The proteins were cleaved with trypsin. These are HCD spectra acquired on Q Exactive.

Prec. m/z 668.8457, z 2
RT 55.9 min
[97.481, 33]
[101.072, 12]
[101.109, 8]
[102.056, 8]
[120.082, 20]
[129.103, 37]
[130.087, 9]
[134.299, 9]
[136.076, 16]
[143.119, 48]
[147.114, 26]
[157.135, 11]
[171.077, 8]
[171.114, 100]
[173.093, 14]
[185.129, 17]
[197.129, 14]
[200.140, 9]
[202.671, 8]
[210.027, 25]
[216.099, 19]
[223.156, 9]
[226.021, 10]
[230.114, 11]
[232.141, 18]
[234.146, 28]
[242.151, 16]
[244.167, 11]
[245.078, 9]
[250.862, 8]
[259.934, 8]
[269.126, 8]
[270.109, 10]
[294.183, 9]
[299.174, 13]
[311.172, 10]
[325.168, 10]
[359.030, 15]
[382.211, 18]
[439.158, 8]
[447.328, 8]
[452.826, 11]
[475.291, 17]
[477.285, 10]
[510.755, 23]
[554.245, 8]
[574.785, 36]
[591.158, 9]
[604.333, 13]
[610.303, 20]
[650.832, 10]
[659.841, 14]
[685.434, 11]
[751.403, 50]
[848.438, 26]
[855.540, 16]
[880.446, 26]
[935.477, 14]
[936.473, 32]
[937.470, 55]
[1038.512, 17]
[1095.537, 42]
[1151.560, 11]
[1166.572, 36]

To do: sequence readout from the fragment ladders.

The uncharged mass of the precursor at m/z 668.8457 (2+) is 1335.677 Da.

The y series is read from the C-terminus and starts from water plus a proton (19.018):
y1 147.114: +128.096 = K
y2 234.146: +87.032 = S
y(n) 475.291: +241.145 = a gap (could be L/I + Q, in either order)
y(n) 604.333: +129.042 = E
y(n) 751.403: +147.070 = F
y(n) 880.446: +129.043 = E
y(n) 937.470: +57.024 = G
y(n) 1038.512: +101.042 = T
y(n) 1095.537: +57.025 = G
y(n) 1166.572: +71.035 = A
Final y -> MH+: 170.11 = a gap (could be A + V, or G + L/I, in either order)

b ladder, read from the N-terminal end, beginning with a proton (1.007):
b2 171.114: +170.107 = a gap (could be A + V, or G + L/I, in either order)
b3 242.151: +71.037 = A
b4 299.174: +57.023 = G

From these steps alone: (170.107 Da)AGTGEFE(241.145 Da)SK.

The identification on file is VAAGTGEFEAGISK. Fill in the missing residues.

170.107 Da is VA, whose residues add up to 170.106.
241.145 Da is AGI, whose residues add up to 241.143.
Its calculated mass is 1335.667 Da, and the precursor gives 1335.677.

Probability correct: 0.99
Interpreted peaks: imm(K) at 101.109; imm(E) at 102.056; imm(F) at 120.082; y1-H2O at 129.103; y1-NH3 at 130.087; a2 at 143.119; y1 at 147.114; b2 at 171.114; int GTG at 216.099; int AGT at 230.114; y2 at 234.146; b3 at 242.151; b4 at 299.174; b5-H2O at 382.211; y5 at 475.291; y10-H2O 2+ at 510.755; y12-H2O 2+ at 574.785; y6 at 604.333; y13-H2O 2+ at 610.303; precursor-H2O 2+ at 659.841; y7 at 751.403; y8 at 880.446; y9 at 937.470; y10 at 1038.512; y11 at 1095.537; y12 at 1166.572